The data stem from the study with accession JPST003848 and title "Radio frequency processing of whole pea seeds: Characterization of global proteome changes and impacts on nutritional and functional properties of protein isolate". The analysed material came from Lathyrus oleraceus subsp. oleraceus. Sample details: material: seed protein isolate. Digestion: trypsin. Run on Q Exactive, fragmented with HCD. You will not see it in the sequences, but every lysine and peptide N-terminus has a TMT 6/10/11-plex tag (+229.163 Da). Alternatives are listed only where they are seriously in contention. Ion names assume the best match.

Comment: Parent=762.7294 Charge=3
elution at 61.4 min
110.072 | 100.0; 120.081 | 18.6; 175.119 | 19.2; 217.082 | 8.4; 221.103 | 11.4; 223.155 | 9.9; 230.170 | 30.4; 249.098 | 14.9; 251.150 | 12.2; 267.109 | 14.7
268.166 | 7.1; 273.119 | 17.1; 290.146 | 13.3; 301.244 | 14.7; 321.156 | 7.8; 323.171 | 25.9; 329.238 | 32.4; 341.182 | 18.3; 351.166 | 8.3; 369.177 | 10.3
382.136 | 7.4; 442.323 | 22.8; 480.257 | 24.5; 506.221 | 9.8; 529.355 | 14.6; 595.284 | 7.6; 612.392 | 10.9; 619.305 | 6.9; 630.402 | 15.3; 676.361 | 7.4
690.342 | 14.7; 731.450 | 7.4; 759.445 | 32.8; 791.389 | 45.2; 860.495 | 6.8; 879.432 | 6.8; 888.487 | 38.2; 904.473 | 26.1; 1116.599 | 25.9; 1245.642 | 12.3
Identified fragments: 290.146 y2 +RD, 506.221 y4 +SE, 619.305 y5 +I, 690.342 y6 +A, 791.389 y7 +T, 904.473 y8 +L, 329.238 b1 +V, 442.323 b2 +L, 529.355 b3 +S, 630.402 b4 +T, 759.445 b5 +E, 888.487 b6 +E, 1116.599 b8 +ID, 1245.642 b9 +E, 273.119 y2-NH3, 612.392 b4-H2O, 301.244 a1, 731.450 a5, 860.495 a6, 217.082 int(SE), 223.155 int(HL-CO), 249.098 int(EH-H2O), 251.150 int(HL), 267.109 int(EH), 382.136 int(DEH), 110.072 imm. H, 230.170 tag ion
Candidate sequences: {"VLSTEEIDEHLTAISERD": "99%"}
Modifications: only the fixed ones; Theoretical neutral mass: 2285.1590 Da; Error: +3.2 ppm; Bonds covered: 14 of 17; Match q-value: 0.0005; Precursor neutral mass: 2285.166 Da; Residues whose order the peaks leave open: I7-D8, S15-E16, R17-D18